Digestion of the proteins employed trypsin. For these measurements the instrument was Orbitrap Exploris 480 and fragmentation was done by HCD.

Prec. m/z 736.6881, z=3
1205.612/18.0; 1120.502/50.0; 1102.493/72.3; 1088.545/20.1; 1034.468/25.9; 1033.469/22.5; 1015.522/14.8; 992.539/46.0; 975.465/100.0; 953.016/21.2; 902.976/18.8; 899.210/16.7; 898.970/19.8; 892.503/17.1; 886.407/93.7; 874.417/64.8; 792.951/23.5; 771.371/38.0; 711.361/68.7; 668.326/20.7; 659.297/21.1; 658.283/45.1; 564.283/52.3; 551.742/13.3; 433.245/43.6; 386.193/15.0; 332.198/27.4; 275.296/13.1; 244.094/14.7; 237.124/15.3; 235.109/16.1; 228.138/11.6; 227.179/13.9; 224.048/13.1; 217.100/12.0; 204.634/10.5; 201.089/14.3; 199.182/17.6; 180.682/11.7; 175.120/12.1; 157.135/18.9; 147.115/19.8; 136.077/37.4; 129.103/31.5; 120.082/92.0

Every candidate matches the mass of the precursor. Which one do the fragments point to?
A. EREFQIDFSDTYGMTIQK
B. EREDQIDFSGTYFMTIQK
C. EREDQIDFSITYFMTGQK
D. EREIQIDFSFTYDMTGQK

Option: C; peptide: EREDQIDFSITYFMTGQK. Matched fragment ions of the b and y series: 1 for A, 8 for B, 14 for C and 4 for D.

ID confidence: almost certain
Peaks accounted for:
- 147.115: y1
- 332.198: y3
- 433.245: y4
- 564.283: y5
- 711.361: y6
- 874.417: y7
- 975.465: y8
- 1088.545: y9
- 658.283: b5
- 771.371: b6
- 386.193: b6++
- 886.407: b7
- 1033.469: b8
- 1120.502: b9
- 129.103: y1-H2O
- 1102.493: b9-H2O
- 551.742: b9-H2O++
- 659.297: b11-NH3++
- 217.100: FS-H2O internal
- 235.109: FS internal
- 244.094: DQ internal
- 120.082: F immonium
- 136.077: Y immonium
- 1034.468: b8 M+1